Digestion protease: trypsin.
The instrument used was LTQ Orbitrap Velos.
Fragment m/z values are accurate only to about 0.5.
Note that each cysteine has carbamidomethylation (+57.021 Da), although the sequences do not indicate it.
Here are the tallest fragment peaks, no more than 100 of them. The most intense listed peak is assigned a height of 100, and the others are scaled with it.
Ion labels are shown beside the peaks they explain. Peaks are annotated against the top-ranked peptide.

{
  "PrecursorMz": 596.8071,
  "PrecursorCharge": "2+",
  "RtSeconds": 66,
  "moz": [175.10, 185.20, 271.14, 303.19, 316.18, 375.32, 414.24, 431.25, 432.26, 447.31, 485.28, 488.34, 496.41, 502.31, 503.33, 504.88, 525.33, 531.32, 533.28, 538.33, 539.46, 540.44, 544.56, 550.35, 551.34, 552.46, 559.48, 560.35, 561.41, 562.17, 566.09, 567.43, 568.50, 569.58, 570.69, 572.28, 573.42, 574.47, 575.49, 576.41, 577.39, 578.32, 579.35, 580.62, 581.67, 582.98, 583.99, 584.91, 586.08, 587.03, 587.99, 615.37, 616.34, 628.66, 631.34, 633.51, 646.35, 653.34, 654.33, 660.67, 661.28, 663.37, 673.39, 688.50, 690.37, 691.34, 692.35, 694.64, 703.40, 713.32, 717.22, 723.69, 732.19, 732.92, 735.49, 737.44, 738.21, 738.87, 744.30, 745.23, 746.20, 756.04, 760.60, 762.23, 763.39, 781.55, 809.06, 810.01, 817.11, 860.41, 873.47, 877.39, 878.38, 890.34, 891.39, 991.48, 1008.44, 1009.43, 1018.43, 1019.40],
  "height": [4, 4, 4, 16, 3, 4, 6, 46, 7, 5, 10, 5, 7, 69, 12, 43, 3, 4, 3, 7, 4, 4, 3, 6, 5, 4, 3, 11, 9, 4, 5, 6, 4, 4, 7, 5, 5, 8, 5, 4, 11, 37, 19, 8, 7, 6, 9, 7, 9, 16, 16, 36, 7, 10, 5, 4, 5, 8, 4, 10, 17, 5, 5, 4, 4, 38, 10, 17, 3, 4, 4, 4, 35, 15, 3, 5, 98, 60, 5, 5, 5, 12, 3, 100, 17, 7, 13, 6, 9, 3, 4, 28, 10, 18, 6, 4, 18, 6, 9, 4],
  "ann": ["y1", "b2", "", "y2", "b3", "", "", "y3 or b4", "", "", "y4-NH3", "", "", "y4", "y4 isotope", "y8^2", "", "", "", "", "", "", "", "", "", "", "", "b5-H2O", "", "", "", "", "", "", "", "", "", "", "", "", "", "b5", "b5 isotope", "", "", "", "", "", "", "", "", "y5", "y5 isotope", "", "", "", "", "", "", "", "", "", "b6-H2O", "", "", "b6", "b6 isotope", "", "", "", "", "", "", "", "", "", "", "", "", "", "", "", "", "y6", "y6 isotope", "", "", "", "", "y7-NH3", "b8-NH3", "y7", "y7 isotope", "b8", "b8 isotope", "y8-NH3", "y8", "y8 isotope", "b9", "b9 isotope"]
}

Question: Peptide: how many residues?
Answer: It contains 10 residues.

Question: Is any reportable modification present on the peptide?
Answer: No reportable modification.

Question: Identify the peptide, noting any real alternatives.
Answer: ALMDFLAQQR (confidence 99%)

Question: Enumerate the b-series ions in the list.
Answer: b2, b3, b5, b6, b8 and b9.

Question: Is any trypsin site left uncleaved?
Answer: Count: 0.

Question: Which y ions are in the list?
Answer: y1, y2, y4, y5, y6, y7 and y8.